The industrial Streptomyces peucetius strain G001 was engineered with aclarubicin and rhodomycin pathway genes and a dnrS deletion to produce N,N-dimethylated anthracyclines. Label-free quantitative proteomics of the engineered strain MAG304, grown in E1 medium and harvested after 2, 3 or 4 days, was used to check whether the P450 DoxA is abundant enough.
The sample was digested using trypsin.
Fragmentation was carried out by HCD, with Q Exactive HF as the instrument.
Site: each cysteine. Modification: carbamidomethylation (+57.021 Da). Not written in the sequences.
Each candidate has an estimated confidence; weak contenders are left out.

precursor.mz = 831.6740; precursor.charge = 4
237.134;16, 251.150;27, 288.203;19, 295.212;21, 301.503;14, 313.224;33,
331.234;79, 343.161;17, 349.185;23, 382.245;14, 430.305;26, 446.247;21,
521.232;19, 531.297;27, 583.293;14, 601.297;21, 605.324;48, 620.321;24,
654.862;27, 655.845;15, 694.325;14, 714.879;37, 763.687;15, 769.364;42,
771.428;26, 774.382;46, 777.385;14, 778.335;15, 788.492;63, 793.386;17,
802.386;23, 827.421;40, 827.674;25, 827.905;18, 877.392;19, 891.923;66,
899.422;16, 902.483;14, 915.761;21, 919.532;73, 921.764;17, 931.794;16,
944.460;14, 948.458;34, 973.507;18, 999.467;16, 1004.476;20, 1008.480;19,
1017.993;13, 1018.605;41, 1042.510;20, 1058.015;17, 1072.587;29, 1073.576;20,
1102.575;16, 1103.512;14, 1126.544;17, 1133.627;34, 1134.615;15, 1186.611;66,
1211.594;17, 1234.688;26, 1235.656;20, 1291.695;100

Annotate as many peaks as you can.
331.23 -> y_3; 430.31 -> y_4; 788.49 -> y_8; 919.53 -> y_9; 1018.61 -> y_10; 1133.63 -> y_11; 1234.69 -> y_12; 1291.70 -> y_13; 714.88 -> y_14^2; 771.43 -> y_15^2; 1008.48 -> y_19^2; 1058.02 -> y_20^2; 1126.54 -> y_21^2; 1211.59 -> y_23^2; 931.79 -> y_27^3; 1004.48 -> y_29^3; 313.22 -> b_3; 531.30 -> b_5; 774.38 -> b_8; 902.48 -> b_9; 973.51 -> b_10; 1072.59 -> b_11; 605.32 -> b_12^2; 654.86 -> b_13^2; 891.92 -> b_17^2; 948.46 -> b_18^2; 769.36 -> b_22^3; 802.39 -> b_23^3; 999.47 -> y_19-18^2; 295.21 -> b_3-18; 382.25 -> b_4-18; 827.42 -> parent-17^4; 237.13 -> VH internal; 251.15 -> LH internal; 827.67 -> parent-17^4 13C

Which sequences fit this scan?
* KALSMGADKAVHVEDDDLHGTDVMGTSLVLAK (confidence 0.99)

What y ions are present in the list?
y3, y4, y8, y9, y10, y11, y12, y13, y14, y15, y19, y20, y21, y23, y27 and y29.

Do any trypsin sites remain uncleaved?
2 found, after K1 and K9.

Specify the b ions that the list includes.
b3, b5, b8, b9, b10, b11, b12, b13, b17, b18, b22 and b23.